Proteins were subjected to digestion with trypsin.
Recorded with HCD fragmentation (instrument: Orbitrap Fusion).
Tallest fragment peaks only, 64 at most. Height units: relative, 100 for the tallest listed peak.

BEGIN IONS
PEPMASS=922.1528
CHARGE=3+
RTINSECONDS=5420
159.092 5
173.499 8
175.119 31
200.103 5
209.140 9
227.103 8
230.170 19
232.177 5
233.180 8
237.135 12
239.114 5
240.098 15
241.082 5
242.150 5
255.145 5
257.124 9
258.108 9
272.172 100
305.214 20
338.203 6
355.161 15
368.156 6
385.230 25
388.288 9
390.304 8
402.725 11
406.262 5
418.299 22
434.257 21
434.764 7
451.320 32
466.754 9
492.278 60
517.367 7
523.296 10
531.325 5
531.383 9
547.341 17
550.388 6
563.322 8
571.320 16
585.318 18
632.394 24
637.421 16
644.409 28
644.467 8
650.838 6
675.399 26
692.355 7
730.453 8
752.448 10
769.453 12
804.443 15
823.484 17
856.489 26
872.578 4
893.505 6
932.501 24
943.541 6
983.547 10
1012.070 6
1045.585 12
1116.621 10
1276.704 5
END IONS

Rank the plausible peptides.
{"(tmtpro)-IVDHVDWMTSPEQVADSVK(tmtpro)": "99%"}

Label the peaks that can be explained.
mz,ion
159.09,imm(W)
305.21,tag ion
355.16,int PEQ
385.23,b4(2+)
390.30,a1
418.30,b1
434.76,b5(2+)
451.32,y1
492.28,b6(2+)
517.37,b2
550.39,y2
585.32,b7(2+)
632.39,b3
637.42,y3
650.84,b8(2+)
692.36,b9-H2O(2+)
752.45,y4
769.45,b4
823.48,y5
983.55,b6
1276.70,y9